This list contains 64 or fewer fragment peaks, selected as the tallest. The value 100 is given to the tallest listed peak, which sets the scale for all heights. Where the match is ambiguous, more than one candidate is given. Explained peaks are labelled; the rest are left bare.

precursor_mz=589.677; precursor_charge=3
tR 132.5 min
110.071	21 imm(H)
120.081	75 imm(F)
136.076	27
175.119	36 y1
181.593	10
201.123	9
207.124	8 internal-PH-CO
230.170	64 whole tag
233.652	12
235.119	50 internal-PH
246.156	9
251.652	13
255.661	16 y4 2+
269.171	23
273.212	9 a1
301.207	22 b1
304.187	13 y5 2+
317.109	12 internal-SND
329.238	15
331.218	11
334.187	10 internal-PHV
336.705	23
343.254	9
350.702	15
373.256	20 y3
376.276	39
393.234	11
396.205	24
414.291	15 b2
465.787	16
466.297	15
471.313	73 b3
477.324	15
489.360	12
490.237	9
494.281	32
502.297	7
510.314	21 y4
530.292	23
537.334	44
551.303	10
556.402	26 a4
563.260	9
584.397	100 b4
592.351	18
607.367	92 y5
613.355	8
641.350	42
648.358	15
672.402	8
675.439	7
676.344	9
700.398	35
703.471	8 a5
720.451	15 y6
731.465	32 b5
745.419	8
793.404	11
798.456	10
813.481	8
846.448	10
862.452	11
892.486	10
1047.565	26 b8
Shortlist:
  [TMT6plex]-ALGLFSNDIPHVVR (confident, 99%)
Intensity explained: 54% | Bonds covered: 10 of 13 | Order not shown by the fragments: S6-D8

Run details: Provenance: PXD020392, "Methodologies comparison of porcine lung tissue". Taxon: Sus scrofa domesticus. Sample details: material: lung tissue; tmt mix: control and hydrogen sulfide inhalation lung samples; fraction: fraction 4. enzyme=trypsin. Spectra were recorded on Orbitrap Fusion Lumos using HCD fragmentation.